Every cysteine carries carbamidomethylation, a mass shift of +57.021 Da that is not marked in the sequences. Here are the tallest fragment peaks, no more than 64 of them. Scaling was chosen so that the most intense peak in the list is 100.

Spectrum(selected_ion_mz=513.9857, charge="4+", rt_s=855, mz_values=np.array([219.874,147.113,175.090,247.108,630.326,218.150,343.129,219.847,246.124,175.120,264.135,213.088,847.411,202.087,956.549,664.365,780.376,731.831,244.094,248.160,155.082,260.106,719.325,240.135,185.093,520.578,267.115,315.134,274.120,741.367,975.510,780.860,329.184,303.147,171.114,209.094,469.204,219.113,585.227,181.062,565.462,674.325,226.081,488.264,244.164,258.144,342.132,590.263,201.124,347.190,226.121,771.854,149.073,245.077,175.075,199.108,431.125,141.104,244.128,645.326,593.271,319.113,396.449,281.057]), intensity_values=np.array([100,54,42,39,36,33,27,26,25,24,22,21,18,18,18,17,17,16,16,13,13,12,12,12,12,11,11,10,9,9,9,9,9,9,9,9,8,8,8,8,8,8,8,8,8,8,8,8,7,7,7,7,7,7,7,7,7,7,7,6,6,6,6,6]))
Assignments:
147.113 y1
218.150 y2
347.190 y3
719.325 y6
847.411 y7
975.510 y8
488.264 y8^2+
674.325 y11^2+
731.831 y12^2+
780.376 y13^2+
520.578 y13^3+
201.124 y2-NH3
329.184 y3-H2O
771.854 y13-NH3^2+
175.090 a2
303.147 a3
342.132 int. PDE
ID: AMQYPDENEKKENEEAK
P(correct): 99%
Could also be: none in contention
Modifications: none | Elemental formula: C85H133N23O34S | Mass error: +1.5 ppm | Explained intensity: 29% | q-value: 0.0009

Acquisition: The sample analysed here came from Plasmodium falciparum 3D7. Recorded for this sample: genotype: episomal PfRbx1-myc expression; treatment: Myc-Trap immunoprecipitation; extract: anti-Myc immunoprecipitate eluate. Peptides were produced with trypsin as the protease. For these measurements the instrument was Q Exactive HF and fragmentation was done by HCD.